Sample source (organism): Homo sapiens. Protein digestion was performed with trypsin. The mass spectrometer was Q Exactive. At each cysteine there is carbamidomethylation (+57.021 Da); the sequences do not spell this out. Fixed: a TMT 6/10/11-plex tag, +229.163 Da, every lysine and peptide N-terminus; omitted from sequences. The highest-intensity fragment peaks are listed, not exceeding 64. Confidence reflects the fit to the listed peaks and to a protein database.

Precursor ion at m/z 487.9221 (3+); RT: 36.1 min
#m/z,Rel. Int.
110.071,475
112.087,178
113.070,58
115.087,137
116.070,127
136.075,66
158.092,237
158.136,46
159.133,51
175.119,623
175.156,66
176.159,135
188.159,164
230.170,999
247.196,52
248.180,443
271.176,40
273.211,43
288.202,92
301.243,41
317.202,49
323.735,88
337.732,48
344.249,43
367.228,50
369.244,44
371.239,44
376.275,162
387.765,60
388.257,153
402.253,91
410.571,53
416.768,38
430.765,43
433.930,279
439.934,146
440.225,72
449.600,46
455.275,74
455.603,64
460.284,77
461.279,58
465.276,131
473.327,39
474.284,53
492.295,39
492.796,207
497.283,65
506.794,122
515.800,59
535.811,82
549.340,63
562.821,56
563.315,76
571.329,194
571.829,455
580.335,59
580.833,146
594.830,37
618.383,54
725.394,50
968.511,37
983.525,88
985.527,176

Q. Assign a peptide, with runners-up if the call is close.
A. SKEGS[Phospho]M[Oxidation]LR
Estimated probability: 99%

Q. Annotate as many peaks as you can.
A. Imm-R-NH3 at 112.087; y(1)-NH3 at 158.092; y(1) at 175.119; cleaved tag at 230.170; y(2)-NH3 at 271.176; y(2) at 288.202; b(1) at 317.202; b(2)++ at 337.732; y(3)-CH4SO at 371.239; b(3)++ at 402.253; b(4)++ at 430.765; b(5)-H3PO4++ at 465.276

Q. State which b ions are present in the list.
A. b1, b2, b3 and b4.